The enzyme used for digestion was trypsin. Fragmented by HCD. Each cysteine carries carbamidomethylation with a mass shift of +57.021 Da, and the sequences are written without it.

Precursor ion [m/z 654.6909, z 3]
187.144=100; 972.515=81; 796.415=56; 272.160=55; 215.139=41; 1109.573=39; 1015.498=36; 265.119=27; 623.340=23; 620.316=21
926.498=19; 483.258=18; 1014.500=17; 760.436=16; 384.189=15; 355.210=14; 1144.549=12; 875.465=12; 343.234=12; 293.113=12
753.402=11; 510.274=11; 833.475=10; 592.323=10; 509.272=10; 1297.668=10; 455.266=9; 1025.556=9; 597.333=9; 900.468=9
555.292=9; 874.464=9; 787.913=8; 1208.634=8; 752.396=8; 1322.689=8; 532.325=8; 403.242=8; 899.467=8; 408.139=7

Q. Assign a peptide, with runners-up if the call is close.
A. TIGVPTANVHPDVEFIPR
ID confidence: 0.90

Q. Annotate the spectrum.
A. 187.144 a2+, 215.139 b2+, 272.160 b3+, 384.189 PTAN internal, 483.258 PTANV internal, 532.325 y4+, 555.292 y9++, 620.316 PTANVH internal, 760.436 y6+, 796.415 y14++, 874.464 y16++, 875.465 y7+, 972.515 y8+, 1109.573 y9+, 1208.634 y10+, 1322.689 y11+
Likely co-fragmented peptide: IMIHQPLLSGGGLSGQVTDIEIHAK, charge 4, m/z 654.36; its peaks: 355.210 y3+, 597.333 y5+, 833.475 b7+, 926.498 y8+, 1297.668 y12+